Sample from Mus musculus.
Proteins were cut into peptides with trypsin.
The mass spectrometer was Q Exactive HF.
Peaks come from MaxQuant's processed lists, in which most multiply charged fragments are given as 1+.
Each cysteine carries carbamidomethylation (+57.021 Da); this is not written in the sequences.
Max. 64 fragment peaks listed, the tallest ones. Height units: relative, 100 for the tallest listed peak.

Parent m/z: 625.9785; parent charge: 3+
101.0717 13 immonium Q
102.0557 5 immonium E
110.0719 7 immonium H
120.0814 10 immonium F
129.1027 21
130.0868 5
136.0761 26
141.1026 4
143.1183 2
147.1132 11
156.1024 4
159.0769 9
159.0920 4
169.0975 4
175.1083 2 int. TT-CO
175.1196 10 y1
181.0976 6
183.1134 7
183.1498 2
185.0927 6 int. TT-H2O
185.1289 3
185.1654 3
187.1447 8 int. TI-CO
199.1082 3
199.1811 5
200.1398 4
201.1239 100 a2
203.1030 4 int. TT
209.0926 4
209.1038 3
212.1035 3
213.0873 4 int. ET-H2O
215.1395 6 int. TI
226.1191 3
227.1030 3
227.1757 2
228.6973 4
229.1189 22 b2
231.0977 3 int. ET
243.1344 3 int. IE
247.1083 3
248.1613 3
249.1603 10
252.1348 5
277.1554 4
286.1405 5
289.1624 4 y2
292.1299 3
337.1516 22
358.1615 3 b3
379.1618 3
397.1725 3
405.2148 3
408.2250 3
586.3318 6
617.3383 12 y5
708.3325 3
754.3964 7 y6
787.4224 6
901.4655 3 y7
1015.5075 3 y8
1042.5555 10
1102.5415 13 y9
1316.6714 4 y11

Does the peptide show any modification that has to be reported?
No, none to report.

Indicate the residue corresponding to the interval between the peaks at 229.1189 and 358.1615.
Subtraction gives 129.0426, which matches the residue mass of glutamate (E) (129.0426).

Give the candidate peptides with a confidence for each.
DIETTTISNFHTQVNR
Assignment confidence: confident, 99%

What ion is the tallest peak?
The peak at m/z 201.1239 comes from a2, that is, the first 2 residues (DI), charge 1+, minus CO.

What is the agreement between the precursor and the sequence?
The error is +0.8 ppm relative to the theoretical m/z of 625.9780.

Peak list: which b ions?
b2 and b3.

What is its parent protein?
Lysine-specific demethylase 9 (Rsbn1, Q80T69), residues 447 to 462.